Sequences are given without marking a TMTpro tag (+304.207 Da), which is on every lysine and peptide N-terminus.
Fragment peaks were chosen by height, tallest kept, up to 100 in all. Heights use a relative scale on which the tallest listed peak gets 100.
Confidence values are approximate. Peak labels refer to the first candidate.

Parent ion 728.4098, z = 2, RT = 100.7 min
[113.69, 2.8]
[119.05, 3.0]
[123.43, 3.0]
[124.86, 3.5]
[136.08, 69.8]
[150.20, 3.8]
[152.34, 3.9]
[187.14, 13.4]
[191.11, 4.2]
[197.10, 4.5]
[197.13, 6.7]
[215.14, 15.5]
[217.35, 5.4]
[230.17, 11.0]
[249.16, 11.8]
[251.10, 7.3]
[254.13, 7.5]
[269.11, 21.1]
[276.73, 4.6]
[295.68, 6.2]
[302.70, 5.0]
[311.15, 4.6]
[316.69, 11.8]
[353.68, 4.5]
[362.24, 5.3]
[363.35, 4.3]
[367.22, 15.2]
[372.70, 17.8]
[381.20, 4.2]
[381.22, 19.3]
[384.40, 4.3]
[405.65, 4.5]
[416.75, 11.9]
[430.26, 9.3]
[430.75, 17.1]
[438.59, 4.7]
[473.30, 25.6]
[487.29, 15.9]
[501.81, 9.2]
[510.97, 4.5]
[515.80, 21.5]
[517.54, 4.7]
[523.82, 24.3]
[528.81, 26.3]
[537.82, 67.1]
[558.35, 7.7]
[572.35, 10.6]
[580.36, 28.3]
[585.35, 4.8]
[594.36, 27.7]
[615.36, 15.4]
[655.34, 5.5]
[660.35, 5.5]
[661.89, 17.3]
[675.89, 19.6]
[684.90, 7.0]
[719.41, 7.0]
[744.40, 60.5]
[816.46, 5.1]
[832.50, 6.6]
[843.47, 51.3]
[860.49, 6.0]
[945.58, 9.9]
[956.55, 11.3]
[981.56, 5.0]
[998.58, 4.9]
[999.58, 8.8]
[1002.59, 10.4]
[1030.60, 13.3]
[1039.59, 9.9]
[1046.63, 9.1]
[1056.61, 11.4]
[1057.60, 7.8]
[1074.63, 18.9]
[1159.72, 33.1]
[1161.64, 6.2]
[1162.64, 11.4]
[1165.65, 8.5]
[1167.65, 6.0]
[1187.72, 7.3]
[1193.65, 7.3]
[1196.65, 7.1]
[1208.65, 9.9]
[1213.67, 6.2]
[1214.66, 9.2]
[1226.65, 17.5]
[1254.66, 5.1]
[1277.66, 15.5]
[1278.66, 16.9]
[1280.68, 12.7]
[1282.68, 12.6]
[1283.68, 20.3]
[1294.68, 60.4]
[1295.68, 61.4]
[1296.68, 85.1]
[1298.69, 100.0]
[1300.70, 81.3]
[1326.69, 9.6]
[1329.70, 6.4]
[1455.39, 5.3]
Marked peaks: immonium Y 136.08; b8++ 537.82; b5-NH3 744.40; b6-NH3 843.47; a9 1159.72; b9++ 594.36; b8-H2O++ 528.81; y2 269.11; b10++ 675.89; b5++ 381.22; b8 1074.63; b5-NH3++ 372.70; b6++ 430.75; b7++ 487.29; b4-NH3 615.36; b8-H2O 1056.61; b7-NH3 956.55; a8 1046.63; b8-NH3 1057.60; y2-H2O 251.10; b9 1187.72; parent-H2O++ 719.41; a6 832.50; b6 860.49; b1 362.24; b9-H2O++ 585.35
Proposed peptide: GGGREVITIYS 99%
Mods: only the fixed ones; Precursor mass error: -0.2 ppm; Share of listed intensity explained: 36%; Observed mass: 1454.805 Da; Stretches of unproven order: G2-E5

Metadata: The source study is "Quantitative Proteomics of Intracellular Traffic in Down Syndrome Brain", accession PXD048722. The sample was obtained from Mus musculus. Recorded for this sample: strain: Ts65Dn x B6C3F1 offspring; material: cerebral cortex synaptic fraction; extract: Triton-insoluble synaptic fraction. The sample was digested using trypsin. MS instrument: Orbitrap Fusion.